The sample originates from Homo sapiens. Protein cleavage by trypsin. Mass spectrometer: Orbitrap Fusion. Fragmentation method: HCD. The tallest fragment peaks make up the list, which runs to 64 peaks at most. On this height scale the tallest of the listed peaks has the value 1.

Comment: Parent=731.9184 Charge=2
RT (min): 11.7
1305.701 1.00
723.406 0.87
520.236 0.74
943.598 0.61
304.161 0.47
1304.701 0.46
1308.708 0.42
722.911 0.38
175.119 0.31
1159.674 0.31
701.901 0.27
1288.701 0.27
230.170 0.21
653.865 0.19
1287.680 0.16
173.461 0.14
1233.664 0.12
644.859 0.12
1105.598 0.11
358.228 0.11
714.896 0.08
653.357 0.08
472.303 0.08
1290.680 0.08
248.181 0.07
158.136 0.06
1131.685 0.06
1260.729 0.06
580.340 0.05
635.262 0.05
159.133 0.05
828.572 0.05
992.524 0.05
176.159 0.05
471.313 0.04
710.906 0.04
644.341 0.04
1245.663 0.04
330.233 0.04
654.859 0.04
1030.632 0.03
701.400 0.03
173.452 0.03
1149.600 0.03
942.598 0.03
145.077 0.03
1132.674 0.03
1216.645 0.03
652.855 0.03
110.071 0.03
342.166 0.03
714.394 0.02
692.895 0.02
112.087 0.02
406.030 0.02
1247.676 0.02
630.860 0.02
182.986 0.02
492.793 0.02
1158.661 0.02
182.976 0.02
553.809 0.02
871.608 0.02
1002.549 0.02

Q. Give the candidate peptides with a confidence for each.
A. [TMT6plex]-QLK[TMT6plex]DSEER, 0.99

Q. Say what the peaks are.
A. 723.406 -> parent-NH3(2+), 520.236 -> y4, 943.598 -> b4, 304.161 -> y2, 722.911 -> parent-H2O(2+), 175.119 -> y1, 1159.674 -> b6, 230.170 -> whole tag, 644.859 -> b7(2+), 1105.598 -> y7, 358.228 -> b1, 472.303 -> b4(2+), 580.340 -> b6(2+), 635.262 -> y5, 828.572 -> b3, 992.524 -> y6, 471.313 -> b2, 330.233 -> a1, 1030.632 -> b5, 112.087 -> imm. R-NH3

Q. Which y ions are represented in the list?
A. y1, y2, y4, y5, y6 and y7.